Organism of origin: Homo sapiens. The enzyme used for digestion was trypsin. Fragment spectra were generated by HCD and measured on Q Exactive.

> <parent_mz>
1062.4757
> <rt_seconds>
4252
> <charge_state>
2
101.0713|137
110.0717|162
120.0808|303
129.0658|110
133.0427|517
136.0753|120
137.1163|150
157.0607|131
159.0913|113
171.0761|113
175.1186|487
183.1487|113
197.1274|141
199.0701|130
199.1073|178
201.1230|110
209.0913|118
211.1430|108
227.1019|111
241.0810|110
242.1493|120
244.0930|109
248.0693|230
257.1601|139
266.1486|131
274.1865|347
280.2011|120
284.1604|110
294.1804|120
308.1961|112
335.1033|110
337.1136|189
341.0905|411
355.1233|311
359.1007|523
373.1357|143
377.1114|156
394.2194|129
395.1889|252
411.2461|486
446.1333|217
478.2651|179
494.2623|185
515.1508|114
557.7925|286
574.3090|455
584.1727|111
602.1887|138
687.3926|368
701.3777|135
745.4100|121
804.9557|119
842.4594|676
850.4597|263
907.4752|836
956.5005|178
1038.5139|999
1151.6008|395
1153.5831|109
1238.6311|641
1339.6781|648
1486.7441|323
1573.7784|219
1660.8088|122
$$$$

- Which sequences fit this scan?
  ESC[Carbamidomethyl]SSSFTSIMGYLYHVR
Posterior probability: 99%

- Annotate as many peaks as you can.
  110.0717 immonium H; 120.0808 immonium F; 133.0427 immonium C(cam); 136.0753 immonium Y; 175.1186 y1; 199.0701 b2-H2O; 201.1230 int SI; 248.0693 int SC[Carbamidomethyl]; 257.1601 y2-NH3; 274.1865 y2; 335.1033 int SC[Carbamidomethyl]S; 359.1007 b3-H2O; 377.1114 b3; 394.2194 y3-NH3; 411.2461 y3; 446.1333 b4-H2O; 574.3090 y4; 687.3926 y5; 850.4597 y6; 907.4752 y7; 1038.5139 y8; 1151.6008 y9; 1238.6311 y10; 1339.6781 y11; 1486.7441 y12; 1573.7784 y13; 1660.8088 y14